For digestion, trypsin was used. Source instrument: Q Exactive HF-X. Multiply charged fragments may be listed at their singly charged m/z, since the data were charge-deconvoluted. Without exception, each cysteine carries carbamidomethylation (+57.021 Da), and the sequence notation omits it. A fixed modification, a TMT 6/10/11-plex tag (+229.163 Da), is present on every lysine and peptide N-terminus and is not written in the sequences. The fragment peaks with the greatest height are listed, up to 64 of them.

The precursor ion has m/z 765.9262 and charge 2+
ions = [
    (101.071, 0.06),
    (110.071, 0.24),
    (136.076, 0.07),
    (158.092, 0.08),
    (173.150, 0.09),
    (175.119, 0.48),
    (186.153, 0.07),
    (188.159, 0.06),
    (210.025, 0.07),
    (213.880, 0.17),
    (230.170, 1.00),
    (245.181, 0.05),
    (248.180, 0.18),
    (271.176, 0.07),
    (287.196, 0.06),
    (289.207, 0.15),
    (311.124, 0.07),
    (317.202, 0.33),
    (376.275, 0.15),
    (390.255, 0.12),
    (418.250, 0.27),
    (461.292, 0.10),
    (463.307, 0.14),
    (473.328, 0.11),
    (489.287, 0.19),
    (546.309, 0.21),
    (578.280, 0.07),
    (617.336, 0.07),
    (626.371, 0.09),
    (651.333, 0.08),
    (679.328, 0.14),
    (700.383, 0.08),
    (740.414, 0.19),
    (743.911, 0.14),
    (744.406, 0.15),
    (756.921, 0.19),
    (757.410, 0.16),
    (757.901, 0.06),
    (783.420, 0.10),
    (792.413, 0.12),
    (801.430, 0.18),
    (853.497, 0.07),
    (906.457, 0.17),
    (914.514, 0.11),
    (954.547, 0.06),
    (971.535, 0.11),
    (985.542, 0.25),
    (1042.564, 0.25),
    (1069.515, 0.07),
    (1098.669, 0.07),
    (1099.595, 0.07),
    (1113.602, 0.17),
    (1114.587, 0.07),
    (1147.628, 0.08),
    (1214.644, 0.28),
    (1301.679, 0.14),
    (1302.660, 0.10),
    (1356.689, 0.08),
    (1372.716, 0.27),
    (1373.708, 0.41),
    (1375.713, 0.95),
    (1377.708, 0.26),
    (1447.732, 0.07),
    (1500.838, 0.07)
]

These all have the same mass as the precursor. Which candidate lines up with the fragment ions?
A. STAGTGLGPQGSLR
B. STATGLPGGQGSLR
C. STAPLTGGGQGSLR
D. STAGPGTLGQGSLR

Answer: D

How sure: high
Fragment matches: 175.119 (y1+) | 617.336 (y6+) | 985.542 (y10+) | 1042.564 (y11+) | 1113.602 (y12+) | 1214.644 (y13+) | 317.202 (b1+) | 418.250 (b2+) | 489.287 (b3+) | 546.309 (b4+) | 700.383 (b6+) | 801.430 (b7+) | 914.514 (b8+) | 971.535 (b9+) | 1099.595 (b10+) | 158.092 (y1-NH3+) | 271.176 (y2-NH3+) | 783.420 (b7-H2O+) | 289.207 (a1+) | 390.255 (a2+) | 461.292 (a3+) | 756.921 (parent-H2O++) | 757.410 (parent-NH3++) | 101.071 (immonium Q) | 230.170 (whole tag)